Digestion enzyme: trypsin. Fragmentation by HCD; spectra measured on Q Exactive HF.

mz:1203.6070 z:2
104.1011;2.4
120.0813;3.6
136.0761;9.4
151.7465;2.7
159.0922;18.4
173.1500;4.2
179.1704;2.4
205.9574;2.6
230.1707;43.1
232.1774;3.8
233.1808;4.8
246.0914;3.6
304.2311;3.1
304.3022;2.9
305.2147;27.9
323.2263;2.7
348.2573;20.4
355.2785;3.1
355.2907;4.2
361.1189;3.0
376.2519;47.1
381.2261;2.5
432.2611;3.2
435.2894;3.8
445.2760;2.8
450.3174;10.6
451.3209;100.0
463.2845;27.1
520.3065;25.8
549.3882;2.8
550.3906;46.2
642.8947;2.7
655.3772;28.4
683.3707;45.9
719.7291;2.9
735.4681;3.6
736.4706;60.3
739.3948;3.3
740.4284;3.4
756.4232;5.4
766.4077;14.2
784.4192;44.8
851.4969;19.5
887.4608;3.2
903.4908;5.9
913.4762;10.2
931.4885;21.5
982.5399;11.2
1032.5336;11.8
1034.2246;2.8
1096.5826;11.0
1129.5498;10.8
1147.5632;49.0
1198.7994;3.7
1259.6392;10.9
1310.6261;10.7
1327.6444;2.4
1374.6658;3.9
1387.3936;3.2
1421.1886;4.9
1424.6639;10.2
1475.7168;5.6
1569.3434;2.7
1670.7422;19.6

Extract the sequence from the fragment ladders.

Precursor (2+) at m/z 1203.6070: neutral mass 2405.199 Da.

y series, read from the C-terminus, beginning at water plus a proton (19.018):
y1 451.3209: +432.3031 = K(+304.21)
y2 550.3906: +99.0697 = V
y3 736.4706: +186.0800 = W
y4 851.4969: +115.0263 = D
y5 982.5399: +131.0430 = M
y6 1096.5826: +114.0427 = N
y7 1259.6392: +163.0566 = Y
y8 1374.6658: +115.0266 = D
y9 1475.7168: +101.0510 = T
Difference between MH+ and the last y ion: 930.49 = an unresolved gap

b series from the N-terminal end, starting value H+ (1.007):
b1 376.2519: +375.2446 = A with the terminal +304.21
b2 463.2845: +87.0326 = S
b3 520.3065: +57.0220 = G
b4 683.3707: +163.0642 = Y
b5 784.4192: +101.0485 = T
b6 931.4885: +147.0693 = F
b7 1032.5336: +101.0451 = T
b8 1147.5632: +115.0296 = D
b9 1310.6261: +163.0629 = Y
b10 1424.6639: +114.0378 = N
b12 1670.7422: +246.0783 = possibly D + M
Taking water and the last b ion from MH+ leaves 717.45 = an unresolved gap

Match = (+304.21)-ASGYTFTDYNMDWVK(+304.21), mass (calc.) = 2405.186 Da.

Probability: 0.99
Ion assignments: 120.0813 = F immonium, 136.0761 = Y immonium, 159.0922 = W immonium, 246.0914 = internal-NM, 305.2147 = cleaved tag, 348.2573 = a1, 361.1189 = internal-NMD, 376.2519 = b1, 435.2894 = a2, 445.2760 = b2-H2O, 451.3209 = y1, 463.2845 = b2, 520.3065 = b3, 550.3906 = y2, 655.3772 = a4, 683.3707 = b4, 736.4706 = y3, 756.4232 = a5, 766.4077 = b5-H2O, 784.4192 = b5, 851.4969 = y4, 903.4908 = a6, 913.4762 = b6-H2O, 931.4885 = b6, 982.5399 = y5, 1032.5336 = b7, 1096.5826 = y6, 1129.5498 = b8-H2O, 1147.5632 = b8, 1259.6392 = y7, 1310.6261 = b9, 1374.6658 = y8, 1424.6639 = b10, 1475.7168 = y9, 1670.7422 = b12